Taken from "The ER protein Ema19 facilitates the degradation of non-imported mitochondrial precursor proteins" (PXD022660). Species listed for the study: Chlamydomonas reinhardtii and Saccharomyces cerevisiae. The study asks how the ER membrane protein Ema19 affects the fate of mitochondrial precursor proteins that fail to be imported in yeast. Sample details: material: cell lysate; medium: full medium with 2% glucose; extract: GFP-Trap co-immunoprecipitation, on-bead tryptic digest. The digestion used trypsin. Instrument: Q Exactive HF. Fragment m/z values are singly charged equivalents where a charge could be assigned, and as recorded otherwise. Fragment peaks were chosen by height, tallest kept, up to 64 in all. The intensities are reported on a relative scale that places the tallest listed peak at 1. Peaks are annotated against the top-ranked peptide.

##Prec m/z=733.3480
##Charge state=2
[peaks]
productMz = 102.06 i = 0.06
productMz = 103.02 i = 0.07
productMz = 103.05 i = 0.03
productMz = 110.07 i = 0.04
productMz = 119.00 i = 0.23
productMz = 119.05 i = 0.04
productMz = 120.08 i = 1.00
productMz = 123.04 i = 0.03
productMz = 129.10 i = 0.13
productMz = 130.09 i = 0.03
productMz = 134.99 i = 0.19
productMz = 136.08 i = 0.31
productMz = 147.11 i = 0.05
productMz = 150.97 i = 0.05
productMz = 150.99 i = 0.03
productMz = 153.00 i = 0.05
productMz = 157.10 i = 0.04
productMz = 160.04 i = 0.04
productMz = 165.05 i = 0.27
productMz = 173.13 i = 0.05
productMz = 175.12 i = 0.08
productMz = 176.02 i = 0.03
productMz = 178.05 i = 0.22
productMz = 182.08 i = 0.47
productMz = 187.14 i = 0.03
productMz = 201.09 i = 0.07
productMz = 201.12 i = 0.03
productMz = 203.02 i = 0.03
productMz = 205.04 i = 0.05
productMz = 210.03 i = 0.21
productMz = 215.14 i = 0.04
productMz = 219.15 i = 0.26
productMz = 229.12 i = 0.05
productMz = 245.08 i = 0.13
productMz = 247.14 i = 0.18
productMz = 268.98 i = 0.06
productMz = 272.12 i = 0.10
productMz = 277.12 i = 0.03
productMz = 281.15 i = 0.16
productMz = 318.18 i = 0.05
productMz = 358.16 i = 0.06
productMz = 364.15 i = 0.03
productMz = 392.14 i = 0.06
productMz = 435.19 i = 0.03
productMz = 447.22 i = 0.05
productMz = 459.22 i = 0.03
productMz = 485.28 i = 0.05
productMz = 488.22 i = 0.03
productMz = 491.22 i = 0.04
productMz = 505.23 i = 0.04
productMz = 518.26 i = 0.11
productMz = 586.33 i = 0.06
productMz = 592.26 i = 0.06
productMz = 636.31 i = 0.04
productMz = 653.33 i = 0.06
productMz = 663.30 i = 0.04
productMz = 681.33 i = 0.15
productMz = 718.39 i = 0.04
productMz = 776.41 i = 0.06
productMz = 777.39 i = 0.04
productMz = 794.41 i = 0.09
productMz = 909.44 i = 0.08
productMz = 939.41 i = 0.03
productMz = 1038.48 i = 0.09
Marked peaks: 182.08: y1 +Y, 281.15: y2 +V, 247.14: b2 +FV, 318.18: b3 +A, 447.22: b4 +E, 518.26: b5 +A, 681.33: b6 +Y, 794.41: b7 +L, 909.44: b8 +D, 1038.48: b9 +E, 776.41: b7-18, 219.15: a2, 653.33: a6, 201.09: AE internal, 201.12: LD-28 internal, 229.12: LD internal, 245.08: DE internal, 272.12: AEA internal, 277.12: EF internal, 358.16: LDE internal, 364.15: EAY internal, 435.19: AEAY internal, 491.22: DEFV internal, 505.23: LDEF internal, 102.06: immonium E, 120.08: immonium F, 136.08: immonium Y
Assignment: FVAEAYLDEFVY
Match confidence: high
Calculated monoisotopic mass: 1464.6813 Da; Precursor mass error: +0.1 ppm; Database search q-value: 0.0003; Protein: Actin-related protein 2/3 complex subunit 4 (ARC19, P33204); Neutral mass: 1464.681 Da; Order taken from the database: F1-V2